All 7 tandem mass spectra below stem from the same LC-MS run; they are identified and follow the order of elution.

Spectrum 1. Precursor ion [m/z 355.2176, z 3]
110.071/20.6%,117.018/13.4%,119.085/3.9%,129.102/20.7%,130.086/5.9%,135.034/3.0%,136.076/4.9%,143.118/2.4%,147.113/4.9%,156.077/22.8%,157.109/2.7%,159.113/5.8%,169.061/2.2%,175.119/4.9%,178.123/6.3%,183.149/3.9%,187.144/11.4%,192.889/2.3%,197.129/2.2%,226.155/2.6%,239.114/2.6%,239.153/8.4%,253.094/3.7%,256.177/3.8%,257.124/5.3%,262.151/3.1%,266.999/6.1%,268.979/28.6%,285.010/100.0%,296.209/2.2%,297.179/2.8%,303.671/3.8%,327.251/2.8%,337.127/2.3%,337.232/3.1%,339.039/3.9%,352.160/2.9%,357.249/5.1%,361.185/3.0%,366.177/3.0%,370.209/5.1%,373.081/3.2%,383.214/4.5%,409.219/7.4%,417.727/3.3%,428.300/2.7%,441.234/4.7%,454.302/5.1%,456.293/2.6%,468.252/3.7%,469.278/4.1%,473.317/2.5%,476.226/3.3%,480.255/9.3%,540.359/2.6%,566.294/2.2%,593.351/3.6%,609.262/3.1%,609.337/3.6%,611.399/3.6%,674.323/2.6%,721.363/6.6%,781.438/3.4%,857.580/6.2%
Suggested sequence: RVLSKAFSR
Confidence in the match: highly likely, 90%
Assignments:
110.071/20.6% n/a,117.018/13.4% n/a,119.085/3.9% n/a,129.102/20.7% n/a,130.086/5.9% n/a,135.034/3.0% n/a,136.076/4.9% n/a,143.118/2.4% n/a,147.113/4.9% n/a,156.077/22.8% n/a,157.109/2.7% y1-H2O,159.113/5.8% n/a,169.061/2.2% n/a,175.119/4.9% y1,178.123/6.3% n/a,183.149/3.9% n/a,187.144/11.4% n/a,192.889/2.3% n/a,197.129/2.2% n/a,226.155/2.6% n/a,239.114/2.6% n/a,239.153/8.4% b2-NH3,253.094/3.7% n/a,256.177/3.8% b2,257.124/5.3% n/a,262.151/3.1% y2,266.999/6.1% n/a,268.979/28.6% n/a,285.010/100.0% n/a,296.209/2.2% n/a,297.179/2.8% n/a,303.671/3.8% n/a,327.251/2.8% n/a,337.127/2.3% n/a,337.232/3.1% n/a,339.039/3.9% n/a,352.160/2.9% n/a,357.249/5.1% n/a,361.185/3.0% n/a,366.177/3.0% n/a,370.209/5.1% n/a,373.081/3.2% n/a,383.214/4.5% n/a,409.219/7.4% y3,417.727/3.3% n/a,428.300/2.7% a4,441.234/4.7% n/a,454.302/5.1% n/a,456.293/2.6% b4,468.252/3.7% n/a,469.278/4.1% n/a,473.317/2.5% n/a,476.226/3.3% n/a,480.255/9.3% y4,540.359/2.6% n/a,566.294/2.2% n/a,593.351/3.6% n/a,609.262/3.1% n/a,609.337/3.6% n/a,611.399/3.6% n/a,674.323/2.6% n/a,721.363/6.6% n/a,781.438/3.4% n/a,857.580/6.2% n/a

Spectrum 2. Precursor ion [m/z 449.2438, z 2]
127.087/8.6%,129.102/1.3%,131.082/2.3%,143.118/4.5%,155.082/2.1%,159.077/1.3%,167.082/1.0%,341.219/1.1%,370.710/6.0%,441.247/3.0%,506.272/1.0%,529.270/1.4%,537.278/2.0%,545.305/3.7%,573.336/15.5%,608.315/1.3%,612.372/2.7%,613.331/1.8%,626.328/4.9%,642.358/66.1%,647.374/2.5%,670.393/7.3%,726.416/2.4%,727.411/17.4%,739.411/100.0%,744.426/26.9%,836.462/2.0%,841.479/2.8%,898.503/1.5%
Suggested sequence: ASPPARDAL
Confidence in the match: highly likely, 85%
Assignments:
127.087/8.6% n/a,129.102/1.3% n/a,131.082/2.3% a2,143.118/4.5% n/a,155.082/2.1% n/a,159.077/1.3% b2,167.082/1.0% n/a,341.219/1.1% n/a,370.710/6.0% n/a,441.247/3.0% n/a,506.272/1.0% n/a,529.270/1.4% n/a,537.278/2.0% PPARD internal,545.305/3.7% y5,573.336/15.5% n/a,608.315/1.3% PPARDA internal,612.372/2.7% n/a,613.331/1.8% n/a,626.328/4.9% n/a,642.358/66.1% y6,647.374/2.5% n/a,670.393/7.3% n/a,726.416/2.4% n/a,727.411/17.4% n/a,739.411/100.0% y7,744.426/26.9% n/a,836.462/2.0% n/a,841.479/2.8% n/a,898.503/1.5% n/a

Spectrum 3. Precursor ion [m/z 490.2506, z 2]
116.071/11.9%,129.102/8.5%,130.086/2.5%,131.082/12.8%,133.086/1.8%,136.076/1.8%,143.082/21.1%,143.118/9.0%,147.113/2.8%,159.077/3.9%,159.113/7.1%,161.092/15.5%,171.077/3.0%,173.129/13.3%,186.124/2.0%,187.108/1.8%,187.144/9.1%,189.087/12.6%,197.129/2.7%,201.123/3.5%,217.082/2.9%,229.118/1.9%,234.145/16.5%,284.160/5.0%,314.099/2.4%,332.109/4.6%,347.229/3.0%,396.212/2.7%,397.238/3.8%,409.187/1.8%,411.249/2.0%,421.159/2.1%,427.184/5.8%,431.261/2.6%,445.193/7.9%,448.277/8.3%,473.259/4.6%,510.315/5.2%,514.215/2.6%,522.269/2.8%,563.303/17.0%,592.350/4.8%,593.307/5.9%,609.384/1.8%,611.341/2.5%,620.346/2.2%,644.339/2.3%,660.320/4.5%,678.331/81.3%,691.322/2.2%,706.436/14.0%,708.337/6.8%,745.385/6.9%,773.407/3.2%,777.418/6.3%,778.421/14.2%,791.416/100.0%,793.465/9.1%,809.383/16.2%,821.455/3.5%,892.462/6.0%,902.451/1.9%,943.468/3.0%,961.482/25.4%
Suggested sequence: STIDDTISK
Confidence in the match: almost certain, 99%
Assignments:
116.071/11.9% n/a,129.102/8.5% y1-H2O,130.086/2.5% y1-NH3,131.082/12.8% n/a,133.086/1.8% n/a,136.076/1.8% n/a,143.082/21.1% n/a,143.118/9.0% n/a,147.113/2.8% y1,159.077/3.9% n/a,159.113/7.1% n/a,161.092/15.5% a2,171.077/3.0% b2-H2O,173.129/13.3% IS-CO internal,186.124/2.0% n/a,187.108/1.8% n/a,187.144/9.1% n/a,189.087/12.6% b2,197.129/2.7% n/a,201.123/3.5% IS internal,217.082/2.9% DT internal,229.118/1.9% ID internal,234.145/16.5% y2,284.160/5.0% b3-H2O,314.099/2.4% DDT-H2O internal,332.109/4.6% DDT internal,347.229/3.0% y3,396.212/2.7% y7²⁺,397.238/3.8% n/a,409.187/1.8% n/a,411.249/2.0% n/a,421.159/2.1% n/a,427.184/5.8% n/a,431.261/2.6% n/a,445.193/7.9% TIDD internal,448.277/8.3% y4,473.259/4.6% n/a,510.315/5.2% n/a,514.215/2.6% b5-H2O,522.269/2.8% n/a,563.303/17.0% y5,592.350/4.8% n/a,593.307/5.9% n/a,609.384/1.8% n/a,611.341/2.5% n/a,620.346/2.2% n/a,644.339/2.3% n/a,660.320/4.5% y6-H2O,678.331/81.3% y6,691.322/2.2% n/a,706.436/14.0% n/a,708.337/6.8% n/a,745.385/6.9% n/a,773.407/3.2% y7-H2O,777.418/6.3% n/a,778.421/14.2% n/a,791.416/100.0% y7,793.465/9.1% n/a,809.383/16.2% n/a,821.455/3.5% n/a,892.462/6.0% y8,902.451/1.9% n/a,943.468/3.0% n/a,961.482/25.4% n/a
Apparently also in the isolation window: SVSPVVHVR (2+), giving 187.108 (b2), 411.249 (y3), 510.315 (y4), 609.384 (y5), 706.436 (y6), 793.465 (y7)

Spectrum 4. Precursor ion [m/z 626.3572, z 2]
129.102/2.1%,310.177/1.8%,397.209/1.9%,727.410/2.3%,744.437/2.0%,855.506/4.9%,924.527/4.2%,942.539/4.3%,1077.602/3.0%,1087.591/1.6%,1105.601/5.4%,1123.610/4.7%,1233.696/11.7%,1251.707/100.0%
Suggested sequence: [+42.0106]-SIRVTQKSYK
Confidence in the match: highly likely, 90%
Assignments:
129.102/2.1% y1-H2O,310.177/1.8% y2,397.209/1.9% y3,727.410/2.3% b6,744.437/2.0% n/a,855.506/4.9% b7,924.527/4.2% b8-H2O,942.539/4.3% b8,1077.602/3.0% a9,1087.591/1.6% b9-H2O,1105.601/5.4% b9,1123.610/4.7% n/a,1233.696/11.7% n/a,1251.707/100.0% precursor

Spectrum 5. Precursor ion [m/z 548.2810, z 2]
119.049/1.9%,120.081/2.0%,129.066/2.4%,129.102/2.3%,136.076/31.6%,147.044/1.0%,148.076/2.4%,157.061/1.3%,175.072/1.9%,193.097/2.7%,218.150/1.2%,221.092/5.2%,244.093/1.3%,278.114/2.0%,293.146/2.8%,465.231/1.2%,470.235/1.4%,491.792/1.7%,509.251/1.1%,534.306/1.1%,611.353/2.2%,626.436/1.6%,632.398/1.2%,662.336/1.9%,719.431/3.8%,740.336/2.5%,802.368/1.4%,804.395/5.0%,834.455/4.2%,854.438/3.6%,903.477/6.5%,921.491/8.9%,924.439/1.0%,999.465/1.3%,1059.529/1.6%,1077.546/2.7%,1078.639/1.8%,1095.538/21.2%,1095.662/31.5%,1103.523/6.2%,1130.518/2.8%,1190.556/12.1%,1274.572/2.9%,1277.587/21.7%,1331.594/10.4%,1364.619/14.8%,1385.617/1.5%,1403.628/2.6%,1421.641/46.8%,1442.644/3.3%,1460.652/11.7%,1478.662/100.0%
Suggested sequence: SSSDSTSLLAK
Confidence in the match: highly likely, 90%
Assignments:
119.049/1.9% n/a,120.081/2.0% n/a,129.066/2.4% n/a,129.102/2.3% y1-H2O,136.076/31.6% n/a,147.044/1.0% n/a,148.076/2.4% n/a,157.061/1.3% b2-H2O,175.072/1.9% b2,193.097/2.7% n/a,218.150/1.2% y2,221.092/5.2% n/a,244.093/1.3% b3-H2O,278.114/2.0% n/a,293.146/2.8% n/a,465.231/1.2% n/a,470.235/1.4% n/a,491.792/1.7% n/a,509.251/1.1% n/a,534.306/1.1% n/a,611.353/2.2% n/a,626.436/1.6% n/a,632.398/1.2% y6,662.336/1.9% n/a,719.431/3.8% y7,740.336/2.5% n/a,802.368/1.4% n/a,804.395/5.0% n/a,834.455/4.2% y8,854.438/3.6% n/a,903.477/6.5% y9-H2O,921.491/8.9% y9,924.439/1.0% n/a,999.465/1.3% n/a,1059.529/1.6% n/a,1077.546/2.7% n/a,1078.639/1.8% n/a,1095.538/21.2% n/a,1095.662/31.5% n/a,1103.523/6.2% n/a,1130.518/2.8% n/a,1190.556/12.1% n/a,1274.572/2.9% n/a,1277.587/21.7% n/a,1331.594/10.4% n/a,1364.619/14.8% n/a,1385.617/1.5% n/a,1403.628/2.6% n/a,1421.641/46.8% n/a,1442.644/3.3% n/a,1460.652/11.7% n/a,1478.662/100.0% n/a

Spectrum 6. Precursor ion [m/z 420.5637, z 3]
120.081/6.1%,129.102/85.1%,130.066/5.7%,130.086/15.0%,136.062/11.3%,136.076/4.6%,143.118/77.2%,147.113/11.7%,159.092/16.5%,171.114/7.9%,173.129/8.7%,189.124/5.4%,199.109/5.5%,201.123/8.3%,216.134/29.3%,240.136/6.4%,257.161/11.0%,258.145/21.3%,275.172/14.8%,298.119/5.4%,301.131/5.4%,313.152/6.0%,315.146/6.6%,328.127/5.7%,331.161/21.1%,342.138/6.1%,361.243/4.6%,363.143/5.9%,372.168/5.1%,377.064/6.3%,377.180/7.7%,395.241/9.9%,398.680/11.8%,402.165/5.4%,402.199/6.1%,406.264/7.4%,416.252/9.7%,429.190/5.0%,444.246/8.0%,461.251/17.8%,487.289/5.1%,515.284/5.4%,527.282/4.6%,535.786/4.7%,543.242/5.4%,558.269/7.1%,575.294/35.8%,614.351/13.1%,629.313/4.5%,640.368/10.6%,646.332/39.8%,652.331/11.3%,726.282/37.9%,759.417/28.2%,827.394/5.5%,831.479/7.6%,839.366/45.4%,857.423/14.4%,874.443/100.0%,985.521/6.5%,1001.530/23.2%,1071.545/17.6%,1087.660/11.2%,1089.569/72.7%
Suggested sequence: AVSKDIANWQK
Confidence in the match: almost certain, 99%
Assignments:
120.081/6.1% n/a,129.102/85.1% y1-H2O,130.066/5.7% n/a,130.086/15.0% y1-NH3,136.062/11.3% n/a,136.076/4.6% n/a,143.118/77.2% a2,147.113/11.7% y1,159.092/16.5% W immonium,171.114/7.9% b2,173.129/8.7% n/a,189.124/5.4% n/a,199.109/5.5% n/a,201.123/8.3% n/a,216.134/29.3% SK internal,240.136/6.4% b3-H2O,257.161/11.0% y2-H2O,258.145/21.3% b3,275.172/14.8% y2,298.119/5.4% n/a,301.131/5.4% NW internal,313.152/6.0% SKD-H2O internal,315.146/6.6% WQ internal,328.127/5.7% n/a,331.161/21.1% SKD internal,342.138/6.1% n/a,361.243/4.6% n/a,363.143/5.9% n/a,372.168/5.1% ANW internal,377.064/6.3% n/a,377.180/7.7% n/a,395.241/9.9% n/a,398.680/11.8% n/a,402.165/5.4% n/a,402.199/6.1% n/a,406.264/7.4% n/a,416.252/9.7% n/a,429.190/5.0% NWQ internal,444.246/8.0% SKDI internal,461.251/17.8% y3,487.289/5.1% n/a,515.284/5.4% n/a,527.282/4.6% n/a,535.786/4.7% n/a,543.242/5.4% n/a,558.269/7.1% y4-NH3,575.294/35.8% y4,614.351/13.1% b6,629.313/4.5% n/a,640.368/10.6% n/a,646.332/39.8% y5,652.331/11.3% n/a,726.282/37.9% n/a,759.417/28.2% y6,827.394/5.5% n/a,831.479/7.6% n/a,839.366/45.4% n/a,857.423/14.4% y7-NH3,874.443/100.0% y7,985.521/6.5% n/a,1001.530/23.2% n/a,1071.545/17.6% n/a,1087.660/11.2% n/a,1089.569/72.7% y9

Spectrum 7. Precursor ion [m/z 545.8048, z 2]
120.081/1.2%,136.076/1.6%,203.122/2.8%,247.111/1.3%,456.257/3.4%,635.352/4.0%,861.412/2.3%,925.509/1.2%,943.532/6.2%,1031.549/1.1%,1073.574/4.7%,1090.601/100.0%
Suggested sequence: RAIDALREF
Confidence in the match: highly likely, 90%
Assignments:
120.081/1.2% F immonium,136.076/1.6% n/a,203.122/2.8% n/a,247.111/1.3% n/a,456.257/3.4% b4,635.352/4.0% y5,861.412/2.3% n/a,925.509/1.2% b8,943.532/6.2% n/a,1031.549/1.1% n/a,1073.574/4.7% n/a,1090.601/100.0% precursor

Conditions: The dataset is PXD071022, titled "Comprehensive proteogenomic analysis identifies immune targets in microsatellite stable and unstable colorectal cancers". Sample origin: Homo sapiens. The sample: material: primary tumor tissue (colon); clinical group: colorectal adenocarcinoma; extract: HLA class I peptides (W6/32 immunoprecipitation). Keep in mind that nobody digested this sample with a protease before measuring it. The peptides were measured on Orbitrap Ascend.